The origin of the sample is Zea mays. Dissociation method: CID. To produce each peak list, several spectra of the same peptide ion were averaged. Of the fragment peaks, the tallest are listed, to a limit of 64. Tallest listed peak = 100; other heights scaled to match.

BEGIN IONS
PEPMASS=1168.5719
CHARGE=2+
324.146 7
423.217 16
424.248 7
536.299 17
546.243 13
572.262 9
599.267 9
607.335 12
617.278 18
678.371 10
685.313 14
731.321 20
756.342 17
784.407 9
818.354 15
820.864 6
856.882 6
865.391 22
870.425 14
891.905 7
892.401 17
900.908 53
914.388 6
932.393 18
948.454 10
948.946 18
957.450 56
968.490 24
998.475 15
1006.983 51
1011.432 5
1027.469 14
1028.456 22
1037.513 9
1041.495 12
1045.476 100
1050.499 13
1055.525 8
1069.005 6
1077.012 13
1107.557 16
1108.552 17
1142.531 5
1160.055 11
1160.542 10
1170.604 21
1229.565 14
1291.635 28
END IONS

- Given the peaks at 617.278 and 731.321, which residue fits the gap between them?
  That is a gap of 114.043, so it matches asparagine (N) (residue mass 114.043).

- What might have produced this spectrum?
  - TASQSAANSNLPSPSSSAAALVSAF | firm

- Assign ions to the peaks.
  324.146 y3+ +SAF; 423.217 y4+ +V; 536.299 y5+ +L; 607.335 y6+ +A; 678.371 y7+ +A; 1107.557 y12+; 1291.635 y14+ +PS; 546.243 b6+; 617.278 b7+ +A; 731.321 b8+ +N; 818.354 b9+ +S; 932.393 b10+ +N; 1045.476 b11+ +L; 1142.531 b12+ +P; 1229.565 b13+ +S; 599.267 b7-H2O+; 914.388 b10-H2O+; 1027.469 b11-H2O+; 1028.456 b11-NH3+; 1108.552 y12+ isotope

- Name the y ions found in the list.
  y3, y4, y5, y6, y7, y12 and y14.

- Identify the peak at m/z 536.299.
  m/z 536.299 corresponds to y5+, i.e. the last 5 residues (LVSAF), charge 1+.

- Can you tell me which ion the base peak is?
  Peak at m/z 1045.476, assigned b11+: the first 11 residues (TASQSAANSNL), charge 1+.

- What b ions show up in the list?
  b6, b7, b8, b9, b10, b11, b12 and b13.